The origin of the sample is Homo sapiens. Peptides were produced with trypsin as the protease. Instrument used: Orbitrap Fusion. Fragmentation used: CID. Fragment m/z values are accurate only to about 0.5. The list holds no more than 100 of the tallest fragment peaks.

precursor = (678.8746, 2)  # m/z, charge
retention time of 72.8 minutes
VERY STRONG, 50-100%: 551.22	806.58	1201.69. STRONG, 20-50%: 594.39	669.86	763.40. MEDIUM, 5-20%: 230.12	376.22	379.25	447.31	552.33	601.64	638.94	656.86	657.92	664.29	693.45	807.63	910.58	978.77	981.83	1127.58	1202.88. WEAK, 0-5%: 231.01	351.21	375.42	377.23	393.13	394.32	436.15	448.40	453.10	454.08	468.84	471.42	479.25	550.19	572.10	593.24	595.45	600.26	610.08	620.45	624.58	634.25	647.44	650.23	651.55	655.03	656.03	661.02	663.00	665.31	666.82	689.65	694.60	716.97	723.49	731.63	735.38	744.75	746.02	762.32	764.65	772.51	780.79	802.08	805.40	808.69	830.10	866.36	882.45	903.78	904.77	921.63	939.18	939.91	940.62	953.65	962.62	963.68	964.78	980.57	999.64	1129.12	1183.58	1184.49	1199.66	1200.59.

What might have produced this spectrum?
#1 [+229.1629]-C[+45.9877]GDLVFAK[+229.1629], probability 0.99

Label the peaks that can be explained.
551.22: b3; 806.58: y5; 594.39: y3; 763.40: b5; 669.86: prec-H2O++; 664.29: b4; 447.31: y2; 910.58: b6; 376.22: y1; 693.45: y4; 978.77: y7; 807.63: y5 isotope; 552.33: b3 isotope; 379.25: b1; 735.38: a5; 595.45: y3 isotope; 921.63: y6; 436.15: b2; 351.21: a1; 694.60: y4 isotope; 665.31: b4 isotope; 377.23: y1 isotope; 448.40: y2 isotope